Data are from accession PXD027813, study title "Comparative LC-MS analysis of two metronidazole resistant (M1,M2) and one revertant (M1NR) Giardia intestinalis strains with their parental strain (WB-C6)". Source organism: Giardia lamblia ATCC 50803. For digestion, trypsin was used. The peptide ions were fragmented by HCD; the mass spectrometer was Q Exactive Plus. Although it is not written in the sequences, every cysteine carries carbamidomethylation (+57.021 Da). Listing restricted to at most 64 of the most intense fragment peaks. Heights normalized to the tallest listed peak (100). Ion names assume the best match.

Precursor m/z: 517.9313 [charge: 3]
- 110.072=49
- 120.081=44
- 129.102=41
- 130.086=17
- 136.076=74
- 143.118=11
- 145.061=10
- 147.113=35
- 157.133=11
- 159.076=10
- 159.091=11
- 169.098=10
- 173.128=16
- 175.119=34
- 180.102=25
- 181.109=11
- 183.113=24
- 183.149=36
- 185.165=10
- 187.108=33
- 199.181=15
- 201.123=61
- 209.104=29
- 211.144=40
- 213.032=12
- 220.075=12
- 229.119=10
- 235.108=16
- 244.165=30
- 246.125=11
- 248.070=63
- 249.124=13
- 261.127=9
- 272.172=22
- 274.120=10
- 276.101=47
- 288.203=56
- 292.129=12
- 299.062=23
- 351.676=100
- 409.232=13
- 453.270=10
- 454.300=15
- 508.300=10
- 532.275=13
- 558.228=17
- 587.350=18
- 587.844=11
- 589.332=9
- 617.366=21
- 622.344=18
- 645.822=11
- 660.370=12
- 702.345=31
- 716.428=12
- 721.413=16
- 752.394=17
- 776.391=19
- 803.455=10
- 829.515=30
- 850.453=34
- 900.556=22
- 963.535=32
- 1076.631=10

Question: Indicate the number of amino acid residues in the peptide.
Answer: Peptide length = 13 residues.

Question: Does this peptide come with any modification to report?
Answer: The answer is no.

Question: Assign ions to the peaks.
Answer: immonium H at 110.072; y1 at 175.119; a2 at 220.075; b2 at 248.070; y2 at 272.172; y3 at 409.232; int PLIE at 453.270; y4 at 508.300; y10²⁺ at 587.350; y5 at 622.344; y6 at 721.413; precursor²⁺ at 776.391; y7 at 850.453; y8 at 963.535; y9 at 1076.631

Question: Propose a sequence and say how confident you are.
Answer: SCMPLIEVNVHPR 99%